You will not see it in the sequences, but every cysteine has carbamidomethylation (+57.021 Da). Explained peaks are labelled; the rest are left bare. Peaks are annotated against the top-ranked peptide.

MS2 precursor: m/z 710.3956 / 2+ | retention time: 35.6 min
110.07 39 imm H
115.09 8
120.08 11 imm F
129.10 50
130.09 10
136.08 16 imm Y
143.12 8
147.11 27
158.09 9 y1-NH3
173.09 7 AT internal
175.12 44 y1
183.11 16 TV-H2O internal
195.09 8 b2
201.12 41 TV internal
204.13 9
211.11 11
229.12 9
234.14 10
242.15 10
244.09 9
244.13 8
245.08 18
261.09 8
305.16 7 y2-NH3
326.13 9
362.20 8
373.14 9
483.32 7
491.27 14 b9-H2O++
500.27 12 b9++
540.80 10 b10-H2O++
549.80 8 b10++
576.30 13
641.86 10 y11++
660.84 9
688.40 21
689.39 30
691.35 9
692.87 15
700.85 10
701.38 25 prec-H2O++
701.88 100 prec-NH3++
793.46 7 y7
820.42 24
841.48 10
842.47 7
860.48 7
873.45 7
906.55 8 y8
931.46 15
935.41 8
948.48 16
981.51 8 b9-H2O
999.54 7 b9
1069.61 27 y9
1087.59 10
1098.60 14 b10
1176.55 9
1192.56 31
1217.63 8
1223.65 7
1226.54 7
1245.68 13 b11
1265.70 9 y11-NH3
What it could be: {"HGRYLTVATVFR": "confident, 99%"}
Mods: none; Molecular formula: C65H102N20O16; Error: -1.1 ppm; Order not shown by the fragments: T6-T9

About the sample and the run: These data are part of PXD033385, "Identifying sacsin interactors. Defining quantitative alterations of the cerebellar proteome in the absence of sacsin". The study covers Homo sapiens and Mus musculus. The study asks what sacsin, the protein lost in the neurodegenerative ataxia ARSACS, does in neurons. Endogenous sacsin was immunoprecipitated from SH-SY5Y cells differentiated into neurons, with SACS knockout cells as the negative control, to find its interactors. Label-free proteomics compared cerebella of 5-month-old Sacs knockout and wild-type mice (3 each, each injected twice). The sample: strain: C57BL/6; material: cerebellum; genotype: wild type; extract: whole tissue lysate (8 M urea); method: Orbitrap Exploris 480. Proteolysis was carried out with trypsin. The data were collected using HCD fragmentation.